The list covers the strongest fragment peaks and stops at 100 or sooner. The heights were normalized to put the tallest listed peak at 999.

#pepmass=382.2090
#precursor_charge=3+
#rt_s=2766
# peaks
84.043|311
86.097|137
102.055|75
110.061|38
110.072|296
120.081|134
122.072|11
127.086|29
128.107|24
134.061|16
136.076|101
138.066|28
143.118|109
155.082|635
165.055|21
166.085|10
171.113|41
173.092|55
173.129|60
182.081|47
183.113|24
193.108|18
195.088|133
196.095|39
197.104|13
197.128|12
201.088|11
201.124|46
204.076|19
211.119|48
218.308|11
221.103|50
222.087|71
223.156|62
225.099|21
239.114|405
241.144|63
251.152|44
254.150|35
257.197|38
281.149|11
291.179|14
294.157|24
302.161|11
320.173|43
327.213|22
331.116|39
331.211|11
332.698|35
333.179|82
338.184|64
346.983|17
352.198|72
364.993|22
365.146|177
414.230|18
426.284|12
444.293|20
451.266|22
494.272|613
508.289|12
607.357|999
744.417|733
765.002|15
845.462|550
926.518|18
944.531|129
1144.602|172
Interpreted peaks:
182.081 → y1 +Y
281.149 → y2 +V
494.272 → y4 +GR
607.357 → y5 +I
744.417 → y6 +H
845.462 → y7 +T
944.531 → y8 +V
508.289 → y9 2+ +A
201.088 → b2 +EA
414.230 → y7-H2O 2+
926.518 → y8-H2O
102.055 → a1
173.092 → a2
143.118 → int(AV-CO)
171.113 → int(AV)
173.129 → int(VT-CO)
183.113 → int(VT-H2O)
201.124 → int(VT)
211.119 → int(TH-CO)
221.103 → int(TH-H2O)
223.156 → int(HI-CO)
239.114 → int(TH)
251.152 → int(HI)
320.173 → int(VTH-H2O)
327.213 → int(IGR)
338.184 → int(VTH)
352.198 → int(THI)
426.284 → int(IGRV)
451.266 → int(VTHI)
84.043 → imm. E-H2O
86.097 → imm. L/I
110.072 → imm. H
136.076 → imm. Y
Candidate: EAVTHIGRVY 99%
Modified residues: none
Mass error: +1.3 ppm
Share of listed intensity explained: 72%
Protein: Eukaryotic translation initiation factor 4E (EIF4E, P06730)
Measured neutral mass: 1143.605 Da

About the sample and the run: The sample material stems from Homo sapiens. Sample details: extract: MHC class I immunoprecipitated peptides. No protease was used to prepare these peptides. The instrument used was orbitrap.